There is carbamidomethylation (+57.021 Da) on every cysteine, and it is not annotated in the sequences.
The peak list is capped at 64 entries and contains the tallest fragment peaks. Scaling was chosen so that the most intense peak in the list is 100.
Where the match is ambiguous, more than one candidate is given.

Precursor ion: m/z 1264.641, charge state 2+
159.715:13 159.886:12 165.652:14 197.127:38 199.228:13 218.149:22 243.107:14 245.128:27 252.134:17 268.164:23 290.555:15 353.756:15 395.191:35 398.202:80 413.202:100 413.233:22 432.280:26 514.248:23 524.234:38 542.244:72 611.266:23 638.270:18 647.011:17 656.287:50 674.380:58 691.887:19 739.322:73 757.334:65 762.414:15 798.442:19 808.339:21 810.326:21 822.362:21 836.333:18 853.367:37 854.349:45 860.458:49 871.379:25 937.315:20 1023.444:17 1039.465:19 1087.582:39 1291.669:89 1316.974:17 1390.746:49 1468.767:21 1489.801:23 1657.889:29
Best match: (+26.02)-LGTDENTNPAVVGFNLWNQTLAK (confidence 0.90)
Mods: an acetaldehyde adduct on the N-terminus | Theoretical neutral mass: 2527.2707 Da | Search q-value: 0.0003 | Observed mass: 2527.267 Da | Order taken from the database: L1-G2, T3-D4, P9-A10, G13-F14, N15-L16, N18-Q19, T20-L21, A22-K23
What each peak is:
159.715 13 unassigned
159.886 12 unassigned
165.652 14 unassigned
197.127 38 b(2)
199.228 13 unassigned
218.149 22 y(2)
243.107 14 NQ internal
245.128 27 unassigned
252.134 17 unassigned
268.164 23 PAV internal
290.555 15 unassigned
353.756 15 unassigned
395.191 35 b(4)-18
398.202 80 unassigned
413.202 100 b(4)
413.233 22 unassigned
432.280 26 y(4)
514.248 23 a(5)
524.234 38 b(5)-18
542.244 72 b(5)
611.266 23 unassigned
638.270 18 b(6)-18
647.011 17 unassigned
656.287 50 b(6)
674.380 58 y(6)
691.887 19 unassigned
739.322 73 b(7)-18
757.334 65 b(7)
762.414 15 unassigned
798.442 19 unassigned
808.339 21 unassigned
810.326 21 unassigned
822.362 21 unassigned
836.333 18 unassigned
853.367 37 b(8)-18
854.349 45 b(8)-17
860.458 49 y(7)
871.379 25 b(8)
937.315 20 unassigned
1023.444 17 unassigned
1039.465 19 b(10)
1087.582 39 y(9)
1291.669 89 y(11)
1316.974 17 unassigned
1390.746 49 y(12)
1468.767 21 unassigned
1489.801 23 y(13)
1657.889 29 y(15)

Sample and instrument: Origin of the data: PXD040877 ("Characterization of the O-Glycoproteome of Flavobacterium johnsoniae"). The specimen is from Flavobacterium johnsoniae UW101. Conditions of this sample: strain: UW101; material: soluble fraction; extract: SDS-PAGE gel bands, trypsin digest. Digestion protease: trypsin. For these measurements the instrument was Orbitrap Fusion Lumos.